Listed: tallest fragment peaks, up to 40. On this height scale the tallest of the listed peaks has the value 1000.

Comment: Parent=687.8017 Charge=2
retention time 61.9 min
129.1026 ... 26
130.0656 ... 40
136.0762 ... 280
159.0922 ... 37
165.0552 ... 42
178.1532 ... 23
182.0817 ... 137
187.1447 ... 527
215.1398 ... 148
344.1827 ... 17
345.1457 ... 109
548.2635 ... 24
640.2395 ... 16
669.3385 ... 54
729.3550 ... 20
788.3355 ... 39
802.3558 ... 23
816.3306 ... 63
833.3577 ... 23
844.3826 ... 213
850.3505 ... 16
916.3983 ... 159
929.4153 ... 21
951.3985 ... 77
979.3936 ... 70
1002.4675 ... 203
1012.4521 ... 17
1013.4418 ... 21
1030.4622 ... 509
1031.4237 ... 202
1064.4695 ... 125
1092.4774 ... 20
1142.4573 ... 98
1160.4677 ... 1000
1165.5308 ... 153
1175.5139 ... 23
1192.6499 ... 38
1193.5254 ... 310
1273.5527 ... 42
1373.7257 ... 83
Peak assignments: 182.0817 (y1 +Y), 345.1457 (y2 +Y), 802.3558 (y5 +RDW), 916.3983 (y6 +N), 1031.4237 (y7 +D), 1160.4677 (y8 +E), 1273.5527 (y9 +L), 215.1398 (b2 +TL), 344.1827 (b3 +E), 729.3550 (b6 +DNR), 844.3826 (b7 +D), 1030.4622 (b8 +W), 1193.5254 (b9 +Y), 1142.4573 (y8-H2O), 1012.4521 (b8-H2O), 1013.4418 (b8-NH3), 1175.5139 (b9-H2O), 187.1447 (a2), 1002.4675 (a8), 1165.5308 (a9), 136.0762 (imm Y), 159.0922 (imm W)
Peptide: TLEDNRDWYY (99%)
Modified residues: none
Monoisotopic mass: 1373.5888 Da
Mass error: +0.0 ppm
Intensity explained: 84%
Taxon: Homo sapiens
Precursor neutral mass: 1373.589 Da
Order taken from the database: none

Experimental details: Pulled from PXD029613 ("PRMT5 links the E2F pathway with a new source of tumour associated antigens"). The biological source of the sample is Homo sapiens. The sample: strain: HCT116; material: colon cancer cells. The workflow contained no protease digestion step. The measurements were made on Orbitrap Fusion Lumos.